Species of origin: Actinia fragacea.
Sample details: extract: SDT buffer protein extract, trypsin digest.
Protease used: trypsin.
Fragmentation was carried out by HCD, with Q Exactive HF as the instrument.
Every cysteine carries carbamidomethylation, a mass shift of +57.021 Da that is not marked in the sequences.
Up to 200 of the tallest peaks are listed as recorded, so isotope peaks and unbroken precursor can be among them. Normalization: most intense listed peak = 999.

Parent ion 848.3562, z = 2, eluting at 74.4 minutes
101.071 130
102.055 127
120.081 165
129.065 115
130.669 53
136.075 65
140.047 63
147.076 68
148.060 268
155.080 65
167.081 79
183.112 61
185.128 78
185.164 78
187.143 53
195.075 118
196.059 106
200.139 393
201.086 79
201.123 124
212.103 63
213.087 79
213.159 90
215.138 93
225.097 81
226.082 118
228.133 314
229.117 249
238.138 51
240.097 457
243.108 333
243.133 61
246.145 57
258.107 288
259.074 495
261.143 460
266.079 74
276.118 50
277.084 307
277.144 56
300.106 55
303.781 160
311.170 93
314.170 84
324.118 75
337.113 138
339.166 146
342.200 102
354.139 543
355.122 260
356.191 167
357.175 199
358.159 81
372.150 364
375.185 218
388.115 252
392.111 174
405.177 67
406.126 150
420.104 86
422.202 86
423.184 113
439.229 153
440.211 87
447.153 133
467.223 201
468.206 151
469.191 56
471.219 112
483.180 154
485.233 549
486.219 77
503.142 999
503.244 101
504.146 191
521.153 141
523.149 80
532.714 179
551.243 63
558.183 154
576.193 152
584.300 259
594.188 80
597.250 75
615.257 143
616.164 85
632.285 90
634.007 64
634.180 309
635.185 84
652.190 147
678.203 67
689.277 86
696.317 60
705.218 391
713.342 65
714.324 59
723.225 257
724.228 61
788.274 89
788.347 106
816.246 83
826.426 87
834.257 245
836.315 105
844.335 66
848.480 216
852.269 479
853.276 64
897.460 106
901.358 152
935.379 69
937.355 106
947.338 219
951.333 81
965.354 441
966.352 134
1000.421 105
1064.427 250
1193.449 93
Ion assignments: b4-H2O (503.142); y4-H2O (485.233); internal EQN-H2O (354.139); b2-H2O (259.074); b7 (852.269); y2 (261.143); internal EQ-H2O (240.097); b8 (965.354); internal NL-CO (200.139); b6-H2O (705.218); internal EQN (372.150); internal QN (243.108); internal NL (228.133); b5-H2O (634.180); b2 (277.084); internal EQ (258.107); y1 (148.060); b6 (723.225); b3-H2O (388.115); b9 (1064.427); internal VE (229.117); b7-H2O (834.257); b8-H2O (947.338); y3 (375.185); y3-H2O (357.175); b4-H2O iso1 (504.146); internal M[+15.9949]ED (392.111); internal QNL (356.191); b8-CH4SO (901.358); b3 (406.126); b5 (652.190); y5-NH3 (615.257); b4 (521.153); b8 iso1 (966.352); internal EDMA (447.153); immonium Q (101.071); a1 (102.055); internal VE-CO (201.123); internal VEQN (471.219); a8 (937.355); b9-CH4SO (1000.421); internal ELV (342.200); y4 (503.244); internal LV (213.159); y5 (632.285); b7-CH4SO (788.274); y7-H2O (826.426); internal AEL (314.170); b5-H2O iso1 (635.185); y3-NH3 (358.159); internal M[+15.9949]EDM (523.149); internal AE (201.086); b2-CH4SO (213.087); internal LV-CO (185.164); y4-NH3 (486.219); y6-H2O (713.342); b7 iso1 (853.276); y2-H2O (243.133); b6 iso1 (724.228); y6-NH3 (714.324)
Top candidate: EM[+15.9949]EDMAELVEQNLE [near certain]
Molecular formula: C68H110N16O30S2
Monoisotopic mass: 1694.7015 Da
Share of listed intensity explained: 68%
Bonds covered: 12 of 13
Residues whose order the peaks leave open: E1-M2